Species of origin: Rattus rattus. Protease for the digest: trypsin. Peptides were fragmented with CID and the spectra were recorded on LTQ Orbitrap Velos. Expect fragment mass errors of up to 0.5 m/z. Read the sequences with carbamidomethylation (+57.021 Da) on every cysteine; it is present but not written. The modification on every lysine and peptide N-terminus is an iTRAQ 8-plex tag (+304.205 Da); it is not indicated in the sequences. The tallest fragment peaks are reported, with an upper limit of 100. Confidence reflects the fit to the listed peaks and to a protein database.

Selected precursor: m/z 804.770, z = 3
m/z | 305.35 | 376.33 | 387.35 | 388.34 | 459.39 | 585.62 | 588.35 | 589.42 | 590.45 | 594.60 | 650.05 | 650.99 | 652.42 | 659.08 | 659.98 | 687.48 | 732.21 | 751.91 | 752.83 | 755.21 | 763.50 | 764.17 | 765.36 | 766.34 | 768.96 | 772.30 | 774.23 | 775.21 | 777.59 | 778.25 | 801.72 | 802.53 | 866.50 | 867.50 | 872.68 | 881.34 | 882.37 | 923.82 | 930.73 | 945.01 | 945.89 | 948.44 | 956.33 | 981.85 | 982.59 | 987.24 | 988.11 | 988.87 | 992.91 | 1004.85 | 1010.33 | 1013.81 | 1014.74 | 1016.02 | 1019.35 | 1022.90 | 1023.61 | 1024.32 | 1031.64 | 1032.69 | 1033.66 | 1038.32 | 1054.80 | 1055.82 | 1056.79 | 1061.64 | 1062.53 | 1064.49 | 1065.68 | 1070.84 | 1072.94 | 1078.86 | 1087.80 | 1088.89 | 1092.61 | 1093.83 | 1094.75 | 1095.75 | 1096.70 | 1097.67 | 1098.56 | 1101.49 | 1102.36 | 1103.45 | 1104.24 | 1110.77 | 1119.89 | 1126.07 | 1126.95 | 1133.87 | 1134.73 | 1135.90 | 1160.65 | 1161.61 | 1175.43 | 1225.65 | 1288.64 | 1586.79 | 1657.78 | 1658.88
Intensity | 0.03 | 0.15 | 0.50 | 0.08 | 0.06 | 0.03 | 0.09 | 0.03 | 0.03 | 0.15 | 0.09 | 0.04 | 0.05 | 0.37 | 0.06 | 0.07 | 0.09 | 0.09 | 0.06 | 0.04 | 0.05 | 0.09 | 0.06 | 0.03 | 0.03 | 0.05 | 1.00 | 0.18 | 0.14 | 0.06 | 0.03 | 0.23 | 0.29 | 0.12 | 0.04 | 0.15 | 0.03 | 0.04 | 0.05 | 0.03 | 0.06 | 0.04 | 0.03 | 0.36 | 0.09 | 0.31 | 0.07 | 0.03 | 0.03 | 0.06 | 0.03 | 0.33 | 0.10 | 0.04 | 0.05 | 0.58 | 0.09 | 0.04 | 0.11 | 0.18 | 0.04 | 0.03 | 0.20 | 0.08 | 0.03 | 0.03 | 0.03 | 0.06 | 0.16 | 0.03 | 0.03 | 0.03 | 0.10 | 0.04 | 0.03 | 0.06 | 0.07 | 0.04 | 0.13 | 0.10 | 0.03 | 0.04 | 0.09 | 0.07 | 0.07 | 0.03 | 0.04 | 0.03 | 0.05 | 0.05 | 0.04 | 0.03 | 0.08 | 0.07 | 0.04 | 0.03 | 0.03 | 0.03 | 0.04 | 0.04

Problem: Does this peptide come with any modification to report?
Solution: Yes. Modification list: oxidation on M2.

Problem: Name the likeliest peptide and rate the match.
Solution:
1. AM[Oxidation]EVDTEERPKDLVR (confidence 99%)

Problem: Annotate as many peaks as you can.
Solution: 387.35 y3 | 1031.64 y6 | 594.60 y7^2+ | 659.08 y8^2+ | 774.23 y10^2+ | 881.34 y12^2+ | 376.33 b1 | 652.42 b3 | 866.50 b5 | 1096.70 b7 | 1225.65 b8 | 1013.81 b12^2+ | 650.05 y8-18^2+ | 388.34 y3 isotope | 867.50 b5 isotope | 1097.67 b7 isotope

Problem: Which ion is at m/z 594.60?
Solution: You are looking at y7^2+ at m/z 594.60, which corresponds to the last 7 residues (RPKDLVR), charge 2+.